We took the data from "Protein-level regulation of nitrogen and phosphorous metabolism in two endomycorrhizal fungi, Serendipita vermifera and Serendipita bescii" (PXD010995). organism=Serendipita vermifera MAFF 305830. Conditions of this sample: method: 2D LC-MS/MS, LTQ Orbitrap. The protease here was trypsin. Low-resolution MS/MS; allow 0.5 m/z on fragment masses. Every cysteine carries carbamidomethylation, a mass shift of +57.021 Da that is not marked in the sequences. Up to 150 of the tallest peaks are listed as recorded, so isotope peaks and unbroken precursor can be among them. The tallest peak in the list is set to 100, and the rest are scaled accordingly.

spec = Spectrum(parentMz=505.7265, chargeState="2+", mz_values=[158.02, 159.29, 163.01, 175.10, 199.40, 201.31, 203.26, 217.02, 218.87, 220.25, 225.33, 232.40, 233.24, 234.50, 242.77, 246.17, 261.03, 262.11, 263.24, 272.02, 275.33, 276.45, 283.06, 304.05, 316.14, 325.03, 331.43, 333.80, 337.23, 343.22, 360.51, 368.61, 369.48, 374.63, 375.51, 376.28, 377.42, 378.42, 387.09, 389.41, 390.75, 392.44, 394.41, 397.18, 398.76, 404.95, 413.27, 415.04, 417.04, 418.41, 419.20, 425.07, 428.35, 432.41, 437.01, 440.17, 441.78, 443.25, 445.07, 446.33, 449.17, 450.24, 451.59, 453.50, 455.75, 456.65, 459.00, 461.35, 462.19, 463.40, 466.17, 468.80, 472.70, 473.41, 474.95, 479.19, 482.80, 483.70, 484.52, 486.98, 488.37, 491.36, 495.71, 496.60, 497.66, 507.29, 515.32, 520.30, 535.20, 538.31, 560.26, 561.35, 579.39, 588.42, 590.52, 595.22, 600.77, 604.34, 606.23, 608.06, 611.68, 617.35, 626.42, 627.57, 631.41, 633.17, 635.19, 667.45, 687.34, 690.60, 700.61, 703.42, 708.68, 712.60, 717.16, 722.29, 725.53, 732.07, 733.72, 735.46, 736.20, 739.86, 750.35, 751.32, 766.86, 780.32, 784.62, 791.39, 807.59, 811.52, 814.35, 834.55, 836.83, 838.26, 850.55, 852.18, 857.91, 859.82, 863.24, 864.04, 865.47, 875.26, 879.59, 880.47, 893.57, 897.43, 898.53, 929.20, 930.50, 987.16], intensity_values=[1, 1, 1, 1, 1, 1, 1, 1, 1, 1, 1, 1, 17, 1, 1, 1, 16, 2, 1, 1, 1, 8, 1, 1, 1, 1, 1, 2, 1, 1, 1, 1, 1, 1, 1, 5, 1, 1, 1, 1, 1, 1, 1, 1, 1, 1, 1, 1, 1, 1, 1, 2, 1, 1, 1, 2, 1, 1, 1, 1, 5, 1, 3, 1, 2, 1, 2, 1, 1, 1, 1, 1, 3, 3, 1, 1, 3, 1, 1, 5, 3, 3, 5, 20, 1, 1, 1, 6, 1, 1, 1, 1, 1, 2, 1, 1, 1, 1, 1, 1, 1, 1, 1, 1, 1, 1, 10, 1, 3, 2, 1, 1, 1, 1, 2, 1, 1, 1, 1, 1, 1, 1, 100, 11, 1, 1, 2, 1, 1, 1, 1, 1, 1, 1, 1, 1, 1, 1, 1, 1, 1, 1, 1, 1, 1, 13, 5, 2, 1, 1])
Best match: LFDDDETR
P(correct): 0.99
Modifications: none; Chemical formula: C42H63N11O18; Calculated mass: 1009.4353 Da; Cleavages seen: 5 of 7; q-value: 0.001; Source protein: Heparinase II/III-like C-terminal domain-containing protein (M408DRAFT_325905, A0A0C2X923); Location: 504-511; Taxon: Serendipita vermifera
Labelled peaks: y2 at 276.45 | y4 at 520.30 | y5 at 635.19 | y6 at 750.35 | y7 at 897.43 | y7^2 at 449.17 | b3 at 376.28 | b4 at 491.36 | b4-H2O at 473.41 | b6-H2O at 717.16 | a2 at 233.24 | b2 or y4^2 at 261.03 | parent-H2O^2 at 496.60 | b3 isotope at 377.42 | y6 isotope at 751.32 | y7 isotope at 898.53